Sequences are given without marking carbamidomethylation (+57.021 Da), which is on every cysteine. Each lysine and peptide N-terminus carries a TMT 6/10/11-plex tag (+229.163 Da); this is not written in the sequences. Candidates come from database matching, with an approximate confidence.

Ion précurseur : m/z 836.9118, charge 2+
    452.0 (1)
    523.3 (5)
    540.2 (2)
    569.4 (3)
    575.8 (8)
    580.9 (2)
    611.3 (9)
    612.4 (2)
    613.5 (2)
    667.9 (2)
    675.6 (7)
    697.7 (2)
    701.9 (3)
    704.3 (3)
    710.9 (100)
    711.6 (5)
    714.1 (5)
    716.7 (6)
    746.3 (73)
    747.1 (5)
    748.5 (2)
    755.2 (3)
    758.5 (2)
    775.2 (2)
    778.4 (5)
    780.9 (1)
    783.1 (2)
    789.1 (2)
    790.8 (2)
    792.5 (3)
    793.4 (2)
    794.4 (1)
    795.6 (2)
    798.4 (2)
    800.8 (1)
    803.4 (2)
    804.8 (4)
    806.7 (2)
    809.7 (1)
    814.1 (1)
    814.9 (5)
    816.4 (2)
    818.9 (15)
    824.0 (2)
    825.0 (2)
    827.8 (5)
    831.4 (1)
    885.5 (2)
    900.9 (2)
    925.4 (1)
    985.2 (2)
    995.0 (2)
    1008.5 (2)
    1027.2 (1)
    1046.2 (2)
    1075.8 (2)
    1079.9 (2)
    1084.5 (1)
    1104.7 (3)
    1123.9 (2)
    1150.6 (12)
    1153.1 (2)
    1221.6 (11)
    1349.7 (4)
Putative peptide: ALCGFTEAAAQAAY - fairly confident
Elemental formula: C71[13C]4H114N17[15N]O23S
Calculated monoisotopic mass: 1671.8129 Da
Error: -2.3 ppm
Intensity explained: 10%
Termini: one end was not made by the enzyme
Residues the ladder does not order: A1-F5, T6-E7, A12-Y14
Fragment annotation: 523.3 -> y5; 778.4 -> b5; 1008.5 -> b7; 1150.6 -> b9; 1221.6 -> b10; 1349.7 -> b11

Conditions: The sample originates from Rattus norvegicus. The sample: strain: Han Wistar (RjHan:WI); time: 12 weeks on diet; diet: CDAA and CSAA animals mixed in one TMT plex. Proteolytic enzyme: trypsin. Fragmentation: CID; instrument: Orbitrap Fusion Lumos. The fragment scans are low resolution (about ±0.5 m/z).